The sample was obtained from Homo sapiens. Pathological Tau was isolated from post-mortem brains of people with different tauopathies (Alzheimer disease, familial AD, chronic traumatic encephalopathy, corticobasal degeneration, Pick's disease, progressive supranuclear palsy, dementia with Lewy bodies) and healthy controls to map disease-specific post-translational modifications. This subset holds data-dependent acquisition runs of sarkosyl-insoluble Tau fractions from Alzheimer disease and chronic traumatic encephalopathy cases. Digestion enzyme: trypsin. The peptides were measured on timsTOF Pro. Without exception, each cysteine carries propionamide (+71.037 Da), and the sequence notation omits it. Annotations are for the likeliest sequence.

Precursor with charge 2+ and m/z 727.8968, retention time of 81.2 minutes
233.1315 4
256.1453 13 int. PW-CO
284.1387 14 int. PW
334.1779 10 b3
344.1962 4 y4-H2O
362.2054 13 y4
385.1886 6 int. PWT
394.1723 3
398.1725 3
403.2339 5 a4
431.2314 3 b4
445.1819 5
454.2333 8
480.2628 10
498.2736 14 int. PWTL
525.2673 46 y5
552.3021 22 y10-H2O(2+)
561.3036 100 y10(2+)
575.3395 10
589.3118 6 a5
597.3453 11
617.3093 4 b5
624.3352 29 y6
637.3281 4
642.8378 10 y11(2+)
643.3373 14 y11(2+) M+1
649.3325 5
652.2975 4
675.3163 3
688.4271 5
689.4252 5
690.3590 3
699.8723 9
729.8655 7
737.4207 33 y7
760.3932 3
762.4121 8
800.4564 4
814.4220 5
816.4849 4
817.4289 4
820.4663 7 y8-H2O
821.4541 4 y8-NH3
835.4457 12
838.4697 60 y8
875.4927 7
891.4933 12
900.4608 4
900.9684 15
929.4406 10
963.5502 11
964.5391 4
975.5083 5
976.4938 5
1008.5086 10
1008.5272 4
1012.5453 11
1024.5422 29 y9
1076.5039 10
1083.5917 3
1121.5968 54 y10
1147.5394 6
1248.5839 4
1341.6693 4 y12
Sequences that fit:
  IGYPWTLVYGTGK (prob. 99%)
Modified residues: none; Elemental formula: C71H103N15O18; Mass error: +12.7 ppm; Intensity explained: 66%; Peptide ends: one end was not made by the enzyme